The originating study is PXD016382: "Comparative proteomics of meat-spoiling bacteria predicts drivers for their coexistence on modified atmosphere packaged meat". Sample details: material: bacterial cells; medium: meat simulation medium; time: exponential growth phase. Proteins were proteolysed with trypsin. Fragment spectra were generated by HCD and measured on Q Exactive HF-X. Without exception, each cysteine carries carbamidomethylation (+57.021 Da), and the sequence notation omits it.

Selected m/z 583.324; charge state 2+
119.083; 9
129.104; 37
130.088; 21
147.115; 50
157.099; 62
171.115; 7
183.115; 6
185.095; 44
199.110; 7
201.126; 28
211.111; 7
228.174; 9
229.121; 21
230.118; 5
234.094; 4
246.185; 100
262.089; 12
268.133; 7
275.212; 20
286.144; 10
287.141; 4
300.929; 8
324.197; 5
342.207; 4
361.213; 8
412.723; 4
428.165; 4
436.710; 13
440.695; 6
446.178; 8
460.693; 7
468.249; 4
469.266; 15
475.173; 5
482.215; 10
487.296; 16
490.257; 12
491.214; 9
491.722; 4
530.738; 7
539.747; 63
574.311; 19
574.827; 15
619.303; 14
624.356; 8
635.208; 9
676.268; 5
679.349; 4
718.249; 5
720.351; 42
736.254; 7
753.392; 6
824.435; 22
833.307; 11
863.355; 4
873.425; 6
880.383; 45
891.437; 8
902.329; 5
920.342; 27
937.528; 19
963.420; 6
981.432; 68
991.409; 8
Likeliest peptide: EVIAEHPDKK (prob. 0.99)
Modifications: none; Formula: C51H84N14O17; Monoisotopic mass: 1164.6139 Da; Bond coverage: 7 of 9; Protein match: 6-phosphogluconate dehydrogenase, decarboxylating (gndA, A0AAW9K7Q2); Location: 41-50
Assignments: 147.115 -> y1; 275.212 -> y2; 487.296 -> y4; 624.356 -> y5; 753.392 -> y6; 824.435 -> y7; 412.723 -> y7^2; 937.528 -> y8; 469.266 -> y8^2; 229.121 -> b2; 342.207 -> b3; 679.349 -> b6; 891.437 -> b8; 129.104 -> y1-H2O; 130.088 -> y1-NH3; 211.111 -> b2-H2O; 324.197 -> b3-H2O; 873.425 -> b8-H2O; 201.126 -> a2; 574.311 -> p-H2O^2